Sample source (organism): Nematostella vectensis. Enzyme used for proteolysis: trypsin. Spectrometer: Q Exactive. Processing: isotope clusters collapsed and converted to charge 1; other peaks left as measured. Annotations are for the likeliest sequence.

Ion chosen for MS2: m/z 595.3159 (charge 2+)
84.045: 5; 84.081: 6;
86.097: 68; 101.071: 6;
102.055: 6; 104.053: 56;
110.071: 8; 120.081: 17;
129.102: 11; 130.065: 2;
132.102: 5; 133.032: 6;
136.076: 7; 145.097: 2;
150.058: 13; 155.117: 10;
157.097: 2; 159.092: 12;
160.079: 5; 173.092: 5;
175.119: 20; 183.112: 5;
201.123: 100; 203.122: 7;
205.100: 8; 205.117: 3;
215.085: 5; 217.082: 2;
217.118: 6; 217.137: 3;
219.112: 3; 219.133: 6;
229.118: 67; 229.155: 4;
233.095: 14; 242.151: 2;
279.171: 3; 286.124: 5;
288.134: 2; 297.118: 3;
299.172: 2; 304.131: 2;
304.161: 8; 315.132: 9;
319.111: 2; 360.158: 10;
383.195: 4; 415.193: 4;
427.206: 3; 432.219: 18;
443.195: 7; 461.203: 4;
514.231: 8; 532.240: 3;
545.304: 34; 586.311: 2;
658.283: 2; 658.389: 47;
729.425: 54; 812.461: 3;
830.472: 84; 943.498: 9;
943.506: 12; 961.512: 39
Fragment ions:
175.119  y1
304.161  y2
432.219  y3
545.304  y4
658.389  y5
729.425  y6
830.472  y7
961.512  y8
229.118  b2
360.158  b3
461.203  b4
532.240  b5
415.193  y3-NH3
812.461  y7-H2O
943.506  y8-H2O
443.195  b4-H2O
514.231  b5-H2O
201.123  a2
586.311  precursor-H2O(2+)
145.097  int. TA-CO
173.092  int. TA
205.100  int. MT-CO
215.085  int. MT-H2O
233.095  int. MT
242.151  int. LQ
286.124  int. MTA-H2O
304.131  int. MTA
84.045  immonium E-H2O
86.097  immonium L/I
101.071  immonium Q
102.055  immonium E
104.053  immonium M
Assignment: DLMTAILQER
Estimated probability: 50%
Next best: DLMTALLQER, 50%
Mass alone cannot separate the I and L versions.
Precursor neutral mass: 1188.617 Da